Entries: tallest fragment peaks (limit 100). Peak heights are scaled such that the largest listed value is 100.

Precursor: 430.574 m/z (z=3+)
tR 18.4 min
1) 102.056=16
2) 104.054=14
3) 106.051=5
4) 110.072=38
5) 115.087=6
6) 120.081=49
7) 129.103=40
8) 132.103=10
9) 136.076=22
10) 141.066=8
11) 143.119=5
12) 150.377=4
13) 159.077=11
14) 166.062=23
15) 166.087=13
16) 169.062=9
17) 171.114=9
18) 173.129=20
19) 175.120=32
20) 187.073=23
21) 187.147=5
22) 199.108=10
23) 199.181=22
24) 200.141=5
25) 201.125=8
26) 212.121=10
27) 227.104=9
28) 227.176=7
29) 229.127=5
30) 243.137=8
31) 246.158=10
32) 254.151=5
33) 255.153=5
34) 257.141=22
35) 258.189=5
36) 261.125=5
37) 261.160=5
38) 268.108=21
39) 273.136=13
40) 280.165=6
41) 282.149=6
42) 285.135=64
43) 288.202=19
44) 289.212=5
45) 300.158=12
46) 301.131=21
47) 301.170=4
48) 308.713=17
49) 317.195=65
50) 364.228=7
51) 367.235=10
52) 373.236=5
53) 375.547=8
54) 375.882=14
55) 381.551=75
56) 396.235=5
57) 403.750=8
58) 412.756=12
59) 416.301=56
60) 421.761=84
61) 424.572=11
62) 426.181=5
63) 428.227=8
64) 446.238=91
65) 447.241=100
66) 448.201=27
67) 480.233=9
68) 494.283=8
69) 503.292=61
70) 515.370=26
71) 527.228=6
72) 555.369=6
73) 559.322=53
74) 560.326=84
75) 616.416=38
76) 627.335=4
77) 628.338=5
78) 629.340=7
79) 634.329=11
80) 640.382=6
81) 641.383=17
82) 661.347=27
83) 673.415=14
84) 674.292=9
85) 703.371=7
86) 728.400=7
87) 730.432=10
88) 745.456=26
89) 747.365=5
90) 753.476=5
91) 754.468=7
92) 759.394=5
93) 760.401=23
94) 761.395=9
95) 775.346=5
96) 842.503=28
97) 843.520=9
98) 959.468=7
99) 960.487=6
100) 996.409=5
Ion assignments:
175.120,y1
288.202,y2
416.301,y3
515.370,y4
258.189,y4²⁺
616.416,y5
308.713,y5²⁺
745.456,y6
373.236,y6²⁺
842.503,y7
421.761,y7²⁺
503.292,y8²⁺
381.551,y9³⁺
285.135,b2
448.201,b3
674.292,b5
775.346,b6
200.141,y3-NH3²⁺
364.228,y6-H2O²⁺
412.756,y7-H2O²⁺
494.283,y8-H2O²⁺
257.141,a2
424.572,precursor-H2O³⁺
527.228,internal HYPE
102.056,Imm-E
110.072,Imm-H
120.081,Imm-F
136.076,Imm-Y
What it could be:
1) FHYPETVKLR (confidence 99%)
Modifications: none
Specificity: one end was not made by the enzyme
Order taken from the database: none

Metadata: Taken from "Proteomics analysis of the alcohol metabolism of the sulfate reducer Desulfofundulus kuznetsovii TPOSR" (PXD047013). Sampled organism(s): Desulfofundulus sp. TPOSR. The proteins were cleaved with trypsin. Spectra from Orbitrap Exploris 480, fragmentation method HCD.